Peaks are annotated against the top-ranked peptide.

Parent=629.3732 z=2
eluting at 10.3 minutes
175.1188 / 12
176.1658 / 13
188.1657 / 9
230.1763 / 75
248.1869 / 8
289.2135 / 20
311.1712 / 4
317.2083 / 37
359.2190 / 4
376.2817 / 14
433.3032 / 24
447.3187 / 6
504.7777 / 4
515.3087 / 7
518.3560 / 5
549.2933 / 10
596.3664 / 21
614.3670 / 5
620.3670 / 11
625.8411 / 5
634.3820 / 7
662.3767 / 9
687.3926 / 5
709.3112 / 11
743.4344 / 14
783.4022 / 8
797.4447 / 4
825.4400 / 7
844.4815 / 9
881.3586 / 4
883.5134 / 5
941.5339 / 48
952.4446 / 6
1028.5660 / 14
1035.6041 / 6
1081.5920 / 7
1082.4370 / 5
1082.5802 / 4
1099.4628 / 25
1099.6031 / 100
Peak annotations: 289.2135 -> a1; 317.2083 -> b1; 376.2817 -> y1; 433.3032 -> y2; 515.3087 -> b3; 596.3664 -> y3; 620.3670 -> parent-H2O 2+; 634.3820 -> a4; 662.3767 -> b4; 743.4344 -> y4; 797.4447 -> a5; 825.4400 -> b5; 844.4815 -> y5; 941.5339 -> y6
Likeliest peptide: [TMT6plex]-SPTFYGK[TMT6plex]
Probability: 99%
Could also be: n/a
Modifications: a TMT 6/10/11-plex tag on the N-terminus and a TMT 6/10/11-plex tag on K7
Elemental formula: C54[13C]8H94N10[15N]2O15
Monoisotopic mass: 1256.7171 Da
Error: +11.7 ppm
Explained intensity: 39%
Cleavages seen: 6 of 6
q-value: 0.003
Source protein: Hydrogenase-2 large chain (hybC, P0ACE1)
Organism: Escherichia coli
Observed mass: 1256.732 Da
Order not shown by the fragments: none

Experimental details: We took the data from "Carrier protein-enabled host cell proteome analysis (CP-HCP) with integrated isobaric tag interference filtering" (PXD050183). Sampled organism(s): Escherichia coli. Sample details: strain: DH5-alpha; material: cell lysate digest; medium: LB broth. Digestion of the proteins employed trypsin. Fragmentation was carried out by HCD, with Orbitrap Fusion as the instrument.